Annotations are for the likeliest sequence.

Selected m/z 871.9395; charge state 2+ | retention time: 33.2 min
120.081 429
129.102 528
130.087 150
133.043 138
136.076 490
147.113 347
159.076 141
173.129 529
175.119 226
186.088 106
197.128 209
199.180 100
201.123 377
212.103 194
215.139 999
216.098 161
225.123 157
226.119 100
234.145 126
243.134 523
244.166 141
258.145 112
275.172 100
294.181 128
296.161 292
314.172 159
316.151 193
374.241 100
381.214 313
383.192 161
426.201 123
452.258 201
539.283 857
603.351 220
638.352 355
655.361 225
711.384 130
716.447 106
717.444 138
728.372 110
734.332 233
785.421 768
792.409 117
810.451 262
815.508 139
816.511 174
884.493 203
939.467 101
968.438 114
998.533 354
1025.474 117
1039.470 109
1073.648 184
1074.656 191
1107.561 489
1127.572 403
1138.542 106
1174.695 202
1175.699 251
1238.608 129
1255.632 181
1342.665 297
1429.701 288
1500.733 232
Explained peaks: 120.081 = imm F | 129.102 = y_1-H2O | 130.087 = y_1-NH3 | 147.113 = y_1 | 159.076 = int AS | 215.139 = a_2 | 216.098 = int SQ | 225.123 = b_2-H2O | 243.134 = b_2 | 258.145 = int VSA | 294.181 = y_2 | 296.161 = b_3-H2O | 314.172 = b_3 | 381.214 = y_3 | 383.192 = b_4-H2O | 539.283 = y_5 | 638.352 = y_6 | 785.421 = y_7 | 884.493 = y_8 | 998.533 = y_9 | 1127.572 = y_10 | 1238.608 = y_11-NH3 | 1255.632 = y_11 | 1342.665 = y_12 | 1429.701 = y_13 | 1500.733 = y_14
Interpretation: EIASSQENVFVSASFK
Confidence: 90%
Mods: none | Calculated mass: 1741.8523 Da | Precursor error: +7.0 ppm | Backbone bonds with an ion: 13 of 15 | Residues the ladder does not order: E1-I2, S12-A13

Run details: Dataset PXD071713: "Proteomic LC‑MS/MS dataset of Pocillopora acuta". Sample organism: Pocillopora acuta. The sample: material: whole larvae (pool of 10); time: stage 4 settler. Digestion of the proteins employed trypsin. How were the spectra acquired? On Q Exactive HF, using HCD.